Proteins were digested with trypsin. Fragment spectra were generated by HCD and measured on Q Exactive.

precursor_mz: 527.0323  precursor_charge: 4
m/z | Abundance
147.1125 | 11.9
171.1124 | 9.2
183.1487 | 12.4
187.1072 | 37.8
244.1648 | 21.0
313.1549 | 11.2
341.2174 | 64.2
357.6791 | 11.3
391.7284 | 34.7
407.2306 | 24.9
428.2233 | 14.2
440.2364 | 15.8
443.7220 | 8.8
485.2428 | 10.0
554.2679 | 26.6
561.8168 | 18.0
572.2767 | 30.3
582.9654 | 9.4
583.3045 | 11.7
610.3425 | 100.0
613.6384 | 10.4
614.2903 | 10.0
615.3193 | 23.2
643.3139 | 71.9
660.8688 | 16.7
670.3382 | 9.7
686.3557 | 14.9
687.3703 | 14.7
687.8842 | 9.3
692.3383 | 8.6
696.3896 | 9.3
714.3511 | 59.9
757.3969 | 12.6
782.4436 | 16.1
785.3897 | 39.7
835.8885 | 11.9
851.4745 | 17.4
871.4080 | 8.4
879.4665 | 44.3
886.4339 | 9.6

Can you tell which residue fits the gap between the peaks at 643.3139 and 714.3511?
Gap: 71.0372 | Match: alanine (A) | Residue mass: 71.0371

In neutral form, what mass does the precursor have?
It is 2104.100 Da, since (m/z − 1.00728) × 4 gives that value.

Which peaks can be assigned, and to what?
y1 +K = 147.1125 | y2 +P = 244.1648 | y3 +P = 341.2174 | y3²⁺ = 171.1124 | y8 = 851.4745 | y11²⁺ +GTL = 561.8168 | y12²⁺ +P = 610.3425 | y12³⁺ = 407.2306 | y13²⁺ +T = 660.8688 | y14²⁺ +A = 696.3896 | b4 = 428.2233 | b5 +G = 485.2428 | b6 +S = 572.2767 | b7 +A = 643.3139 | b8 +A = 714.3511 | b8²⁺ = 357.6791 | b9 +A = 785.3897 | b10 +T = 886.4339 | b10²⁺ = 443.7220 | b6-H2O = 554.2679 | b7-H2O²⁺ = 313.1549 | a7 = 615.3193 | a8 = 686.3557 | a9 = 757.3969

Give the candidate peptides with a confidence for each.
RVGDGSAAATPGTLDRPAAPPK (almost certain, 99%)